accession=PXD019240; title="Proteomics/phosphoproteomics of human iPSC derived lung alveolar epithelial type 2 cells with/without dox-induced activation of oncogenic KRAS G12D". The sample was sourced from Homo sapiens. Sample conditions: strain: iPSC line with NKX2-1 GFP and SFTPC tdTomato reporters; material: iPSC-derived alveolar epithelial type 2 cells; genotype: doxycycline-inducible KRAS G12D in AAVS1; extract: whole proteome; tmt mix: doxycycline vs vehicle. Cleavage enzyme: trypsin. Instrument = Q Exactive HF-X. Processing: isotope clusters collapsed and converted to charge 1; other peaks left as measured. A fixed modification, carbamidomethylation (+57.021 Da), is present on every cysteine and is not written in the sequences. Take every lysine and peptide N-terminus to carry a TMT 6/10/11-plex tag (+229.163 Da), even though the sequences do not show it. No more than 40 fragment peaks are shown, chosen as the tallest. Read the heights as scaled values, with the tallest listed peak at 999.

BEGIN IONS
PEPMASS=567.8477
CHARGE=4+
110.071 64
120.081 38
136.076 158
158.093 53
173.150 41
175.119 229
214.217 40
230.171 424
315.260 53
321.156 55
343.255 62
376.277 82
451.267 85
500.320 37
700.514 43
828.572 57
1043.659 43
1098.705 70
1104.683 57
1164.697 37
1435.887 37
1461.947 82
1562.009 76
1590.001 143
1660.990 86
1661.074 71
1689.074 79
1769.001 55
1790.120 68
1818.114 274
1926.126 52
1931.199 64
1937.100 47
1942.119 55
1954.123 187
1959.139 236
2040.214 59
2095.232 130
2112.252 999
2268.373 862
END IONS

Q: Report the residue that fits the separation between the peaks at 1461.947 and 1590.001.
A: The step is 128.054; glutamine (Q) has residue mass 128.059 and matches it.

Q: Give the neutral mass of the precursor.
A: Multiplying (m/z − 1.00728) by 4 gives a neutral mass of 2267.362 Da.

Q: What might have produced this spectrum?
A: IKQFEKQVELYR
Certainty: secure

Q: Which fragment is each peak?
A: {"immonium F": 120.081, "immonium Y": 136.076, "y1-NH3": 158.093, "y1": 175.119, "intact tag": 230.171, "a1": 315.260, "y2-NH3": 321.156, "b1": 343.255, "y3": 451.267, "b2": 700.514, "b3": 828.572, "b5": 1104.683, "y7": 1164.697, "b6": 1461.947, "a7": 1562.009, "b7": 1590.001, "a8": 1661.074, "b8": 1689.074, "a9": 1790.120, "b9": 1818.114, "y11": 1926.126, "b10": 1931.199, "precursor": 2268.373}

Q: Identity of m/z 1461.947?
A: At m/z 1461.947 the ion is b6, which denotes the first 6 residues (IKQFEK), charge 1+.